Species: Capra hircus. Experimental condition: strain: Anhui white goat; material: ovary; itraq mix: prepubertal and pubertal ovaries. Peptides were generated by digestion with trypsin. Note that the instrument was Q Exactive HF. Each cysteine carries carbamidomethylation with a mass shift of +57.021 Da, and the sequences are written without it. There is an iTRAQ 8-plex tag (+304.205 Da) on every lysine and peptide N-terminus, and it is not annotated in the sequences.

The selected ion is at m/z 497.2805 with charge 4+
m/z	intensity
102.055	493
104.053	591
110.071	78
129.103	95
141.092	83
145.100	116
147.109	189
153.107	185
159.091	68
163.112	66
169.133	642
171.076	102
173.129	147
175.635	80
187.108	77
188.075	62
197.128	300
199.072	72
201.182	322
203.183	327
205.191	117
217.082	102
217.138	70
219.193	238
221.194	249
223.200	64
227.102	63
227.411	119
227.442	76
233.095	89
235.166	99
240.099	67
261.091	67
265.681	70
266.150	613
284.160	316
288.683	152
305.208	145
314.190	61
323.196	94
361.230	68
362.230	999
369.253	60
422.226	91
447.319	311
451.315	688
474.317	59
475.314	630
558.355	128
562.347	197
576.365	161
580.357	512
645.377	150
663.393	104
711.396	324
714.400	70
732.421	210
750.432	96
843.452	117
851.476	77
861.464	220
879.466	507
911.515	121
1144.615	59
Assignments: y_1 451.315; y_2 580.357; y_3 711.396; y_5 911.515; b_1 362.230; b_2 475.314; b_3 576.365; b_4 663.393; b_6 879.466; y_2-H2O 562.347; b_3-H2O 558.355; b_4-H2O 645.377; b_5-H2O 732.421; b_6-H2O 861.464; b_9-H2O 1144.615; a_2 447.319; a_6 851.476; internal PV-CO 169.133; internal VS 187.108; internal PV 197.128; internal SE-H2O 199.072; internal SE 217.082; internal EP 227.102; internal ME-CO 233.095; internal ME 261.091; internal PVS-H2O 266.150; internal PVS 284.160; immonium E 102.055; immonium M 104.053; tag ion 305.208
Sequences that fit:
  GLTSSEPVSIMEK [near certain]
Mods: only the fixed ones
Formula: C72[13C]14H148N20[15N]2O28S
Share of listed intensity explained: 69%
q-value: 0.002
Organism: Capra hircus
Observed mass: 1985.093 Da